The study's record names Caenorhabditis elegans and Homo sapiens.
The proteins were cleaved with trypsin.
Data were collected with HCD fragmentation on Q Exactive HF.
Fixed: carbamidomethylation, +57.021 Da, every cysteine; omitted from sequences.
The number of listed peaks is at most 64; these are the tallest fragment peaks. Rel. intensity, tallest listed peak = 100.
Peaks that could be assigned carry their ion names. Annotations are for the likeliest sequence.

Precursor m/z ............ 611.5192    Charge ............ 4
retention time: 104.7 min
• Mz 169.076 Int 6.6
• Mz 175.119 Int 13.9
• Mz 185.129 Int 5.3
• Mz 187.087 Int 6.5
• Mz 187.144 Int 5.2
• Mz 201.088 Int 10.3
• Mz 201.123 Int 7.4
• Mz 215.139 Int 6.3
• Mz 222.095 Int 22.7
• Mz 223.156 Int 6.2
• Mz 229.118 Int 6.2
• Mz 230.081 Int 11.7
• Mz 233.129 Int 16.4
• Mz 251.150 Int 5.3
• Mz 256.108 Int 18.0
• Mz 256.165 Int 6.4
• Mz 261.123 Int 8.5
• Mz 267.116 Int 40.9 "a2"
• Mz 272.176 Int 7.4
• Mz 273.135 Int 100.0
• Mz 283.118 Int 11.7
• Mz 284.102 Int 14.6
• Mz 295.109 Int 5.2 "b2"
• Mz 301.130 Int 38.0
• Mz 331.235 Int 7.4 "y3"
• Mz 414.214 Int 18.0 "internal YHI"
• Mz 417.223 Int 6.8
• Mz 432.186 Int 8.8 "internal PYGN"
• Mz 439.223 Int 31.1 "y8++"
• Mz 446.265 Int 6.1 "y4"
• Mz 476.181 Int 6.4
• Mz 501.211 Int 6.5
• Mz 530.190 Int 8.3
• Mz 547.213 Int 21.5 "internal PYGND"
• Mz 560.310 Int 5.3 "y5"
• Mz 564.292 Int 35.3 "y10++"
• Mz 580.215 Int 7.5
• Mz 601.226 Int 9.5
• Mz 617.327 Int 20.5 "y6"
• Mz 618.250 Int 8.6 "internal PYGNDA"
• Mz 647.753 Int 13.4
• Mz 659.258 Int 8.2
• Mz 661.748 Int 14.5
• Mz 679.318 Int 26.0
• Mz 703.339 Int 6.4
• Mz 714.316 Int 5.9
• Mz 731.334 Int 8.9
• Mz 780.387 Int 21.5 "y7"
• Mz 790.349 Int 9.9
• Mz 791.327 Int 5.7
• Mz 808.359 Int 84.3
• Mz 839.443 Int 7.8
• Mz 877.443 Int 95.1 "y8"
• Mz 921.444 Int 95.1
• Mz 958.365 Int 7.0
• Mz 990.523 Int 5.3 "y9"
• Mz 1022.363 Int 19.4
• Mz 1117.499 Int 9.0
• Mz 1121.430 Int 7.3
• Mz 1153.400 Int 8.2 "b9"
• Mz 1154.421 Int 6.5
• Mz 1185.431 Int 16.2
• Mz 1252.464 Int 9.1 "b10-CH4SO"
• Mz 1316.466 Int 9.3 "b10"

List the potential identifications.
MYM[Oxidation]SEHGDWYHIPYGNDAIK
Confidence: 95%
Other candidates: M[Oxidation]YMSEHGDWYHIPYGNDAIK 5%
Same sequence; the site is what is uncertain.

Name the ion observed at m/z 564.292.
m/z: 564.292 | Ion: y10++ | Description: the last 10 residues (HIPYGNDAIK), charge 2+

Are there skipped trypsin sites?
There are none.

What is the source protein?
protein-disulfide reductase (C32D5.8, Q65ZJ7, Caenorhabditis elegans), residues 101 to 120.